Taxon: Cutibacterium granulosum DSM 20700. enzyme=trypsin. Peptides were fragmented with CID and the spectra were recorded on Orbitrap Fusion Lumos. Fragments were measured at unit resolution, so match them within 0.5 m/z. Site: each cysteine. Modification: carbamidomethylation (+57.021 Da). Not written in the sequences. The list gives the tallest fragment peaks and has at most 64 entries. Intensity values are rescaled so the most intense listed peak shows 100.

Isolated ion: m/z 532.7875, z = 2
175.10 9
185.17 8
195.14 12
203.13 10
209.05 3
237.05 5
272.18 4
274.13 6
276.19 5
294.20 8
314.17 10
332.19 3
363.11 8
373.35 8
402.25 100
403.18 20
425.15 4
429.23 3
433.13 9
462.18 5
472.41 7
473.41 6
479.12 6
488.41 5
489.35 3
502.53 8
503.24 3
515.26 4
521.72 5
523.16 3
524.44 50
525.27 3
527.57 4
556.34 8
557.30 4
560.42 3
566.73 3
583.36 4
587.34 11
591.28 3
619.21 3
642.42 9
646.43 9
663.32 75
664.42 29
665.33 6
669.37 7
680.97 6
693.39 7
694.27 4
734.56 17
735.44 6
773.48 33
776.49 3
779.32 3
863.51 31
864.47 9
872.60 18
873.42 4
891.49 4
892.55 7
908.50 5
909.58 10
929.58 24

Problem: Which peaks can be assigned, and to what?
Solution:
  175.10 y1
  402.25 y4
  908.50 y8
  663.32 b5
  776.49 b6
  272.18 y3-NH3
  891.49 y8-NH3
  872.60 b8-H2O
  373.35 a3
  646.43 y6-H2O or b5-NH3
  403.18 y4+i

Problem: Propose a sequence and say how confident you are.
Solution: RMLFDLGGR 0.98

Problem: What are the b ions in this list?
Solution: b5 and b6.

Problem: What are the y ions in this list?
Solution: y1, y4 and y8.

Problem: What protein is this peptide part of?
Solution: Metal-dependent phosphoesterase (H641_02262, U1GIB9), residues 229 to 237; the same sequence is also encoded elsewhere (other genes: 1).